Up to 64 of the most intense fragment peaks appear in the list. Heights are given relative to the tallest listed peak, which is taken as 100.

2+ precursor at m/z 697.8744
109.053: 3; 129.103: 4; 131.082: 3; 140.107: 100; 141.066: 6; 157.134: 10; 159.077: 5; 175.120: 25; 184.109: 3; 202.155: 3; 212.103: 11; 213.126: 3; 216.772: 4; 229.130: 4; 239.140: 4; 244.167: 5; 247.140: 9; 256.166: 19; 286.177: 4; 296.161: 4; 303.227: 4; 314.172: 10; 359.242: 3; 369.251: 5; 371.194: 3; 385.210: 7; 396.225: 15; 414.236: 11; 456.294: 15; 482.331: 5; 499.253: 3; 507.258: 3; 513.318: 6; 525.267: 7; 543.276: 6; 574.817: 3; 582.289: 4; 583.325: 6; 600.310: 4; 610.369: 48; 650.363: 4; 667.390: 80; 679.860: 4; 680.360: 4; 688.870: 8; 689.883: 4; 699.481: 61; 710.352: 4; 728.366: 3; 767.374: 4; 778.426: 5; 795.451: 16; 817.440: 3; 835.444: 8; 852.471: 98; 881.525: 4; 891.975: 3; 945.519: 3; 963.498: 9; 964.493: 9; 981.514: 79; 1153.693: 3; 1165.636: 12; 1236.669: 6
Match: GTAK[Propionyl]EGQGPGPK[Propionyl]R [90%]
Modified residues: propionylation on K4 and propionylation on K12
Error: +2.1 ppm
Cleavages seen: 11 of 12
Protein match: Procollagen C-endopeptidase enhancer 1 (PCOLCE, Q15113)
Organism: Homo sapiens
Precursor neutral mass: 1393.734 Da
Stretches of unproven order: G1-T2
Labelled peaks:
- y8, 852.471
- y6, 667.390
- y9, 981.514
- y5, 610.369
- y1, 175.120
- internal-AK[Propionyl], 256.166
- y7, 795.451
- y3, 456.294
- b4-H2O, 396.225
- y10, 1165.636
- b3-H2O, 212.103
- b4, 414.236
- internal-K[Propionyl]E, 314.172
- y9-NH3, 964.493
- y9-H2O, 963.498
- precursor-H2O^2, 688.870
- y8-NH3, 835.444
- b5-H2O, 525.267
- internal-AK[Propionyl]E, 385.210
- b5, 543.276
- y4, 513.318
- y10^2, 583.325
- b2-H2O, 141.066
- y11, 1236.669
- b2, 159.077
- y7-NH3, 778.426
- internal-K[Propionyl]E-CO, 286.177
- b8-H2O, 767.374
- internal-K[Propionyl]E-H2O, 296.161
- b6-H2O, 582.289
- y6-NH3, 650.363
- b7-H2O, 710.352
- internal-K[Propionyl]EGQ, 499.253
- b7, 728.366
- internal-K[Propionyl]EG, 371.194
- y2, 359.242
- a2, 131.082

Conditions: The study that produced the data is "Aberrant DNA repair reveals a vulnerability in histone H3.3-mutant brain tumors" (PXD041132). The sample derives from Homo sapiens. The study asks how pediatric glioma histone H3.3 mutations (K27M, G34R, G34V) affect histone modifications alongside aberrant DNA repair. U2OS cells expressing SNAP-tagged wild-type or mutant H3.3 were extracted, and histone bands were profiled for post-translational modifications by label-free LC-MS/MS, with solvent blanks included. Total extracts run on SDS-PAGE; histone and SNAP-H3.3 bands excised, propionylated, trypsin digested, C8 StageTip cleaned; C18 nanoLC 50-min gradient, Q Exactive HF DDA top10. Sample details: strain: U2OS; material: cells (histone gel bands from total extract). The protease used was trypsin. Fragmentation by HCD; spectra measured on Q Exactive HF.